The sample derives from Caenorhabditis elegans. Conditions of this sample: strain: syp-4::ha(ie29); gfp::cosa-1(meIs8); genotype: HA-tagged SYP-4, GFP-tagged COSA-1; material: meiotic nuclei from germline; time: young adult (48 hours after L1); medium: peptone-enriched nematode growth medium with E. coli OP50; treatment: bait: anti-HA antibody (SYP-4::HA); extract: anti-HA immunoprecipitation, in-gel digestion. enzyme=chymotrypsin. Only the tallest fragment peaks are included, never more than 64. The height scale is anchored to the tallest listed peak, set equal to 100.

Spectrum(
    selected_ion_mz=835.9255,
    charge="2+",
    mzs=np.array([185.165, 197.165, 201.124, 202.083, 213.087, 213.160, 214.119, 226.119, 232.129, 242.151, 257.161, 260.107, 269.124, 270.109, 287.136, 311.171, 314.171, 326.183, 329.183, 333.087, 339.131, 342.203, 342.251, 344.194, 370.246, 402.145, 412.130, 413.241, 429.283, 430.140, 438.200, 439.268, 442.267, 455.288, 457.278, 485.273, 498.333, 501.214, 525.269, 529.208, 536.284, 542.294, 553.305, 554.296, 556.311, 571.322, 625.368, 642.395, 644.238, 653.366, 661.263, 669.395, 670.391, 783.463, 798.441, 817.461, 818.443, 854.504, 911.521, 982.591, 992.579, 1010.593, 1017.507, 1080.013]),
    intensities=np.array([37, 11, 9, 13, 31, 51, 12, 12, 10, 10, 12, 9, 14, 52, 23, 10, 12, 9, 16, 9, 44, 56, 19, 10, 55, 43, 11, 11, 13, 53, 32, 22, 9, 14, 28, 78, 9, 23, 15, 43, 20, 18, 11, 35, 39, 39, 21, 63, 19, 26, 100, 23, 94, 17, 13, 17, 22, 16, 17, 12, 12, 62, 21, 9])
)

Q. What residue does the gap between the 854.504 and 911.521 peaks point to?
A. The separation is 57.017, consistent with glycine (G) at residue mass 57.021.

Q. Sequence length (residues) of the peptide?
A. Residue count: 16.

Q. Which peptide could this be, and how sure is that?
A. LVELAKEAGVPDGC[Carbamidomethyl]VN (99%)

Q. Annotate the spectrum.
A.
232.129  y2+
661.263  y6+
213.160  b2+
342.203  b3+
455.288  b4+
783.463  b7+
854.504  b8+
911.521  b9+
1010.593  b10+
214.119  y2-H2O+
644.238  y6-NH3+
992.579  b10-H2O+
185.165  a2+
982.591  a10+
270.109  PDG internal
311.171  AKE-H2O internal
314.171  ELA internal
329.183  AKE internal
333.087  DGC[Carbamidomethyl] internal
413.241  VELA internal
430.140  PDGC[Carbamidomethyl] internal
442.267  ELAK internal
529.208  PDGC[Carbamidomethyl]V internal

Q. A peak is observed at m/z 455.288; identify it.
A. m/z 455.288 = b4+; the first 4 residues (LVEL), charge 1+.

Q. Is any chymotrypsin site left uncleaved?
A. 2; cleavage was missed after L1 and L4.

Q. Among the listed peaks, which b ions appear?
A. b2, b3, b4, b7, b8, b9 and b10.

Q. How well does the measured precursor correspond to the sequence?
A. m/z calculated: 835.9245. Resulting error: +1.2 ppm.